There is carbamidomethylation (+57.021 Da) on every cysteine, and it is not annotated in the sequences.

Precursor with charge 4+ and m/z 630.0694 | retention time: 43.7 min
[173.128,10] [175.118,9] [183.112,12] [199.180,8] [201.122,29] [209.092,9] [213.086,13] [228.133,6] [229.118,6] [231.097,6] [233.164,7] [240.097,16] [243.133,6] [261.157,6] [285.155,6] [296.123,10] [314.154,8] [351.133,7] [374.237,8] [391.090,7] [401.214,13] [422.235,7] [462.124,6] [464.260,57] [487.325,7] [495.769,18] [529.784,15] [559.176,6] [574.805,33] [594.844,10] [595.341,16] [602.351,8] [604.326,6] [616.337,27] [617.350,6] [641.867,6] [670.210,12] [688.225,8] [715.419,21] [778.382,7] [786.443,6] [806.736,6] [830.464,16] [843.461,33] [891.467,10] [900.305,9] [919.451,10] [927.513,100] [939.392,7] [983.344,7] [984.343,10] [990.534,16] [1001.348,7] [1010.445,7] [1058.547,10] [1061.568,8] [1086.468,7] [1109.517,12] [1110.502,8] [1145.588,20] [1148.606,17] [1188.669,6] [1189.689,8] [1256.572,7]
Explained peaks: 175.118 y1; 228.133 int. GAV; 285.155 b3; 391.090 int. DDC; 401.214 y3; 422.235 y8^2; 462.124 int. DDCA; 495.769 y9^2; 574.805 y11^2; 616.337 y5; 715.419 y6; 786.443 y7; 806.736 y22^3; 843.461 y8; 990.534 y9; 1061.568 y10; 1109.517 b10; 1148.606 y11; 1256.572 b11
Proposed sequence: VANILHDDCAFLSAFGAVSKPER (secure, 99%)
PTMs: only the fixed ones
Bonds covered: 13 of 22
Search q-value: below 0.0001
Observed mass: 2516.248 Da

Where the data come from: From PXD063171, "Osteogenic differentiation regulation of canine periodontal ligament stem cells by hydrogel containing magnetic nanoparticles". The sample comes from Canis lupus lupus. Peptides were produced with trypsin as the protease. Instrument of acquisition: Q Exactive.